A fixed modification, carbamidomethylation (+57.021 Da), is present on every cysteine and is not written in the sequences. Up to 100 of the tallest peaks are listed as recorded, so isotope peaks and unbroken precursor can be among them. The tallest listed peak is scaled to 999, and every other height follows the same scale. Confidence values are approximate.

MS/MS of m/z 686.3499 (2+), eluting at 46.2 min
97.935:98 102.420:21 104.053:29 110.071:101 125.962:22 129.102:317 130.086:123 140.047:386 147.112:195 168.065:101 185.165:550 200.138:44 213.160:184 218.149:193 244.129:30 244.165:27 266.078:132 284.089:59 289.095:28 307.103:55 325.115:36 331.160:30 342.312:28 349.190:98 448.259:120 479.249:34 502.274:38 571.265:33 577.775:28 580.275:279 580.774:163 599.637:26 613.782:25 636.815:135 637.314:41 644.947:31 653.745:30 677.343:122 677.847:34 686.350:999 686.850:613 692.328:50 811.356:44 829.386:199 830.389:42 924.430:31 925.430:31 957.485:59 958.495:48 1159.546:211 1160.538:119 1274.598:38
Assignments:
ion	m/z
y(1)	147.11
y(2)	218.15
y(3)	349.19
y(4)	448.26
y(6)	692.33
y(7)	829.39
y(8)	957.49
y(8)^2	479.25
y(10)	1159.55
y(10)^2	580.28
y(11)^2	636.82
b(2)	213.16
b(8)	924.43
b(10)^2	577.78
y(1)-18	129.10
y(1)-17	130.09
y(2)-18	200.14
y(10)-18^2	571.27
a(2)	185.17
p-18^2	677.34
p^2	686.35
DK internal	244.13
SDK internal	331.16
imm(M)	104.05
imm(H)	110.07
y(10)^2 13C	580.77
y(11)^2 13C	637.31
p-18^2 13C	677.85
p^2 13C	686.85
y(7) 13C	830.39
b(8) 13C	925.43
y(8) 13C	958.50
Suggested sequence: VISDKHEDVMAK
ID confidence: near certain
Monoisotopic mass: 1370.6864 Da | Backbone bonds with an ion: 9 of 11 | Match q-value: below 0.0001 | Order not shown by the fragments: S3-D4, E7-D8

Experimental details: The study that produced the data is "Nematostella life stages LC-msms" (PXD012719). The specimen is from Nematostella vectensis. Digestion enzyme: trypsin. Spectra from Q Exactive, fragmentation method HCD.